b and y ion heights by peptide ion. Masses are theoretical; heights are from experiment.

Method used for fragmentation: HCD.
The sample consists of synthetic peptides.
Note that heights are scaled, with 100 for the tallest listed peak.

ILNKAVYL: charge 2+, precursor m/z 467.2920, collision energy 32
132.1019 | 100 (y1+)
227.1754 | 49 (b2+)
295.1652 | 81 (y2+)
341.2183 | 8 (b3+)
469.3133 | 27 (b4+)
540.3504 | 43 (b5+)
593.3657 | 27 (y5+)
639.4188 | 78 (b6+)
707.4086 | 65 (y6+)
802.4822 | 24 (b7+)
820.4927 | 38 (y7+)

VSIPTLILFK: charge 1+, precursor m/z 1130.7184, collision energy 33
147.1128 | 13 (y1+)
187.1077 | 5 (b2+)
294.1812 | 100 (y2+)
300.1918 | 7 (b3+)
407.2653 | 52 (y3+)
498.2922 | 20 (b5+)
520.3494 | 50 (y4+)
611.3763 | 48 (b6+)
633.4334 | 21 (y5+)
724.4603 | 17 (b7+)
831.5339 | 100 (y7+)
944.6179 | 8 (y8+)

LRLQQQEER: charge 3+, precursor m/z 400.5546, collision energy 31
175.1190 | 53 (y1+)
192.1419 | 2 (b3++)
256.1712 | 23 (b4++)
270.1924 | 84 (b2+)
304.1616 | 87 (y2+)
320.2005 | 11 (b5++)
383.2765 | 40 (b3+)
433.2041 | 100 (y3+)
511.3351 | 94 (b4+)
543.7861 | 11 (y8++)
561.2627 | 62 (y4+)
639.3937 | 28 (b5+)
689.3213 | 17 (y5+)
767.4523 | 3 (b6+)

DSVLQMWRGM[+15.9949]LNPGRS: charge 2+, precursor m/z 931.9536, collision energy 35
203.0663 | 14 (b2+)
302.1347 | 71 (b3+)
415.2187 | 43 (b4+)
416.2252 | 100 (y4+)
530.2681 | 29 (y5+)
543.2773 | 29 (b5+)
643.3522 | 29 (y6+)
674.3178 | 14 (b6+)
874.4402 | 71 (y15++)
879.4323 | 43 (b15++)

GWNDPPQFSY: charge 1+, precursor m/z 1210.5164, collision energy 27
244.1080 | 2 (b2+)
473.1779 | 2 (b4+)
570.2307 | 4 (b5+)
641.2930 | 11 (y5+)
667.2834 | 3 (b6+)
738.3457 | 100 (y6+)
795.3420 | 9 (b7+)
853.3727 | 5 (y7+)
942.4105 | 21 (b8+)
967.4156 | 2 (y8+)
1029.4425 | 7 (b9+)

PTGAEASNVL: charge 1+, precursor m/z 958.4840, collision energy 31
199.1077 | 16 (b2+)
231.1703 | 8 (y2+)
256.1292 | 22 (b3+)
327.1663 | 66 (b4+)
456.2089 | 98 (b5+)
527.2460 | 100 (b6+)
614.2780 | 52 (b7+)
728.3210 | 86 (b8+)
827.3893 | 80 (b9+)

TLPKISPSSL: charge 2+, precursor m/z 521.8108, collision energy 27
132.1019 | 8 (y1+)
215.1390 | 36 (b2+)
219.1339 | 13 (y2+)
403.2187 | 8 (y4+)
414.7449 | 60 (y8++)
471.2870 | 1 (y9++)
490.2508 | 4 (y5+)
553.3708 | 2 (b5+)
603.3348 | 1 (y6+)
640.4028 | 4 (b6+)
731.4298 | 1 (y7+)
824.4876 | 6 (b8+)
828.4825 | 100 (y8+)
911.5197 | 6 (b9+)

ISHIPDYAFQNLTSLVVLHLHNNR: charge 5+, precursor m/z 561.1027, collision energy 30
175.1190 | 3 (y1+)
201.1234 | 11 (b2+)
338.1823 | 33 (b3+)
395.7070 | 18 (y6++)
403.2048 | 13 (y3+)
413.7083 | 4 (b7++)
449.2269 | 15 (b8++)
451.2664 | 32 (b4+)
452.2490 | 26 (y7++)
501.7832 | 41 (y8++)
522.7611 | 11 (b9++)
540.2637 | 36 (y4+)
551.3174 | 65 (y9++)
586.7904 | 13 (b10++)
607.8594 | 30 (y10++)
643.8118 | 21 (b11++)
651.3755 | 100 (y11++)
653.3478 | 32 (y5+)
663.3461 | 16 (b6+)
700.3539 | 4 (b12++)
701.8993 | 100 (y12++)
758.4413 | 15 (y13++)
790.4067 | 43 (y6+)
815.4628 | 17 (y14++)
826.4094 | 16 (b7+)
897.4465 | 37 (b8+)
903.4908 | 31 (y7+)
1002.5591 | 18 (y8+)
1044.5149 | 12 (b9+)
1101.6276 | 4 (y9+)
1172.5735 | 5 (b10+)

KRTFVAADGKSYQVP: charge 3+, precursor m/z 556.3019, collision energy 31
116.0706 | 100 (y1+)
215.1390 | 10 (y2+)
285.2033 | 2 (b2+)
316.6976 | 3 (b5++)
352.2161 | 5 (b6++)
387.7347 | 5 (b7++)
445.2481 | 6 (b8++)
473.7589 | 2 (b9++)
533.3195 | 3 (b4+)
537.8063 | 7 (b10++)
581.3224 | 4 (b11++)
632.3879 | 11 (b5+)
662.8541 | 7 (b12++)
703.4250 | 10 (b6+)
726.8834 | 52 (b13++)
774.4621 | 8 (b7+)
776.4175 | 42 (b14++)
889.4890 | 13 (b8+)
893.4363 | 1 (y8+)
946.5105 | 4 (b9+)
1074.6055 | 4 (b10+)

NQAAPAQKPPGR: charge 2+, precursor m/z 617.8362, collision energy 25
243.1088 | 35 (b2+)
314.1459 | 48 (b3+)
329.1932 | 3 (y3+)
385.1830 | 46 (b4+)
425.7483 | 14 (y8++)
426.2459 | 48 (y4+)
461.2669 | 9 (y9++)
496.7854 | 19 (y10++)
554.3409 | 7 (y5+)
560.8147 | 3 (y11++)
681.3315 | 5 (b7+)
682.3995 | 2 (y6+)
753.4366 | 3 (y7+)
809.4265 | 10 (b8+)
850.4894 | 100 (y8+)
906.4792 | 2 (b9+)
921.5265 | 26 (y9+)
992.5636 | 28 (y10+)